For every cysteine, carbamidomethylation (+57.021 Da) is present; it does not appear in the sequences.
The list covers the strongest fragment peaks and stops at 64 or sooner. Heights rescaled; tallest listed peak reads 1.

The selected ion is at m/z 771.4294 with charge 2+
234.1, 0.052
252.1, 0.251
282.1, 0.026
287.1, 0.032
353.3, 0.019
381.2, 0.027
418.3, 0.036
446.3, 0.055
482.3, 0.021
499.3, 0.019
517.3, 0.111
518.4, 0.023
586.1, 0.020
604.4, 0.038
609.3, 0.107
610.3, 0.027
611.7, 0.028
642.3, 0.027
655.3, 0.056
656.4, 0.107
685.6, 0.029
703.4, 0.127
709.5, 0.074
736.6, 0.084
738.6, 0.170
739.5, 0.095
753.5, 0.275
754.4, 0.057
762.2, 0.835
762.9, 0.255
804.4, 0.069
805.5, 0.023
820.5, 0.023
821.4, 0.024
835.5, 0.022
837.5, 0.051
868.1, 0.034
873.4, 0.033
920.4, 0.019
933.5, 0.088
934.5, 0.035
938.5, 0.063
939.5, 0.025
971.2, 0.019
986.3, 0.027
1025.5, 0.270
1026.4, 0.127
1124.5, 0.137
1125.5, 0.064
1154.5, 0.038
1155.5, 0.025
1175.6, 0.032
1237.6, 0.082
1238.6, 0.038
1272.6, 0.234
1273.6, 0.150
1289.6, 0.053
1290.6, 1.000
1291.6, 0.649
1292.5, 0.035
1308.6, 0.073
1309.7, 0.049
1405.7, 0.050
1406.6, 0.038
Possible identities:
1. K[Label:13C(6)15N(2)]PALVSTVEGGQDPK[Label:13C(6)15N(2)] (prob. 99%)
Mods: a heavy SILAC label on K1 and a heavy SILAC label on K15; Molecular formula: C54[13C]12H112N14[15N]4O23; Error: +0.7 ppm; Cleavages seen: 11 of 14; Taxon: Homo sapiens; Stretches of unproven order: G10-Q12, P14-K15
Ion assignments: 252.1 y2, 287.1 b3-H2O, 418.3 b4, 499.3 b5-H2O, 517.3 b5, 518.4 b5 isotope, 604.4 b6, 609.3 y6, 610.3 y6 isotope, 703.4 y14^2, 762.2 prec-H2O^2, 804.4 b8, 805.5 b8 isotope, 837.5 y8, 920.4 y9-H2O, 933.5 b9, 934.5 b9 isotope, 938.5 y9, 939.5 y9 isotope, 1025.5 y10, 1026.4 y10 isotope, 1124.5 y11, 1125.5 y11 isotope, 1175.6 b12, 1237.6 y12, 1238.6 y12 isotope, 1272.6 b13-H2O, 1290.6 b13, 1291.6 b13 isotope, 1308.6 y13, 1309.7 y13 isotope, 1405.7 y14, 1406.6 y14 isotope

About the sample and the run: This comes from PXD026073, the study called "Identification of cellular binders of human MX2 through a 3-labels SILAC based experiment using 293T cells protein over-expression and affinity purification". The sample derives from Homo sapiens. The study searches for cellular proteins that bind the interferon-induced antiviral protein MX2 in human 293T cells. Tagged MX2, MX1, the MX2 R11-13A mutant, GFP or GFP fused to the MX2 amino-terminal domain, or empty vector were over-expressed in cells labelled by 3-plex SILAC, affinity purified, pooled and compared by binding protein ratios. Experimental condition: strain: 293T; material: cell lysate; extract: streptavidin affinity purification. Proteolytic enzyme: trypsin. Measured on LTQ Orbitrap Velos. Low-resolution MS/MS; allow 0.5 m/z on fragment masses.